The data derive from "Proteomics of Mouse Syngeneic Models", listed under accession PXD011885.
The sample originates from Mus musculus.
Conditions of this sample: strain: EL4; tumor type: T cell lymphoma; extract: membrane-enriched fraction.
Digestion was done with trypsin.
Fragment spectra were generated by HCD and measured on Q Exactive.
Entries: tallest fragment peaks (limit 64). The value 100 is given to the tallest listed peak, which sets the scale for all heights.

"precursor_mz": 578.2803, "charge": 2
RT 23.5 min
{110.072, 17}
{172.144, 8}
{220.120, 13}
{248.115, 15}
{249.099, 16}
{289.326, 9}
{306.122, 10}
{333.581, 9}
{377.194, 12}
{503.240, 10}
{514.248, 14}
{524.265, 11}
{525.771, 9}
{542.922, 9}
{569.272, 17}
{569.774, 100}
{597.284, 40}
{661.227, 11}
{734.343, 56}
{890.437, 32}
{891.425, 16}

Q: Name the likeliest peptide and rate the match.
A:
* QHGVHYVC[Carbamidomethyl]R (very high)

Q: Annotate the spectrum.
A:
* 110.072 = imm(H)
* 248.115 = b2-H2O
* 249.099 = b2-NH3
* 306.122 = b3-NH3
* 514.248 = y8 2+
* 569.272 = prec-H2O 2+
* 569.774 = prec-NH3 2+
* 597.284 = y4
* 734.343 = y5
* 890.437 = y7

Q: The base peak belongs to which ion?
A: It is prec-NH3 2+ at m/z 569.774: the whole peptide after loss of ammonia.

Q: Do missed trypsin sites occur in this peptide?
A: No missed sites.